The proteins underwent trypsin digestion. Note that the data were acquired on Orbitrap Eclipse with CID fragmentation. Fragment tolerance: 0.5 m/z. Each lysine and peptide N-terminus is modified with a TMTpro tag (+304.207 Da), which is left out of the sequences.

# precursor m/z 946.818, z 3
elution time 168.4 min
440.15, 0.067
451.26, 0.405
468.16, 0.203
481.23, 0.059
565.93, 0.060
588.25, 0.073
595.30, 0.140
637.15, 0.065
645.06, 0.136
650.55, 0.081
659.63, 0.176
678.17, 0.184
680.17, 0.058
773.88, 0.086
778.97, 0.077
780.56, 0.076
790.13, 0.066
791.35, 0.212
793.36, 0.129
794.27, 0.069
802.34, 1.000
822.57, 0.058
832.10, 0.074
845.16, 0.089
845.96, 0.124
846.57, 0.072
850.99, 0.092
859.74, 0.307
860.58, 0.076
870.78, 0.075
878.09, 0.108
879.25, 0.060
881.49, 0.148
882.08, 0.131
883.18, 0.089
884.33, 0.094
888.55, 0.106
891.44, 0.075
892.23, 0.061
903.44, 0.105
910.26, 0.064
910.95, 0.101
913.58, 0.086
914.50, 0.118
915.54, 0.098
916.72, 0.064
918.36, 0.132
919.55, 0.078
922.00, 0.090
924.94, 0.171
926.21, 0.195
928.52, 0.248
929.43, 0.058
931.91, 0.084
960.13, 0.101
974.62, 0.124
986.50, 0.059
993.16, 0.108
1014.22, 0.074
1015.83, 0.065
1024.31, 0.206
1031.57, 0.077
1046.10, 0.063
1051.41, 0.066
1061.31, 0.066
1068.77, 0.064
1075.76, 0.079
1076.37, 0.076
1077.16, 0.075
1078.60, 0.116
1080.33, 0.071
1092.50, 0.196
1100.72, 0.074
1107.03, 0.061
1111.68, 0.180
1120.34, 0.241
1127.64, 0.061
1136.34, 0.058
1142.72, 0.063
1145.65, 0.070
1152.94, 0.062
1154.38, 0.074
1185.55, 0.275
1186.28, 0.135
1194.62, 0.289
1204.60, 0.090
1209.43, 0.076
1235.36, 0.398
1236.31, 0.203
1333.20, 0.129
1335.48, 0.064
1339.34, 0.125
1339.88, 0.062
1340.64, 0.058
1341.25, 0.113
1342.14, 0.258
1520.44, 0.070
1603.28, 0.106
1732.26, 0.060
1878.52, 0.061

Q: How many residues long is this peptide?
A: Length: 19 residues.

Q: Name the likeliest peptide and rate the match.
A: YPIISIEDGLDENDWEGHK
ID confidence: almost certain

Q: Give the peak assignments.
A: a1 440.15 | y1 451.26 | b1 468.16 | y2 588.25 | y7²⁺ 595.30 | y3 645.06 | y8²⁺ 659.63 | b3 678.17 | y10²⁺ 773.88 | b4 791.35 | y11-H2O²⁺ 793.36 | y11²⁺ 802.34 | y12²⁺ 859.74 | b13²⁺ 882.08 | y5 960.13 | y15²⁺ 1024.31 | a7 1092.50 | b7 1120.34 | b18²⁺ 1194.62 | b8 1235.36 | b8 isotope 1236.31 | b11 1520.44 | b14 1878.52

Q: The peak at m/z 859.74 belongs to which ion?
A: Ion y12²⁺ is the peak at m/z 859.74: the last 12 residues (DGLDENDWEGHK), charge 2+.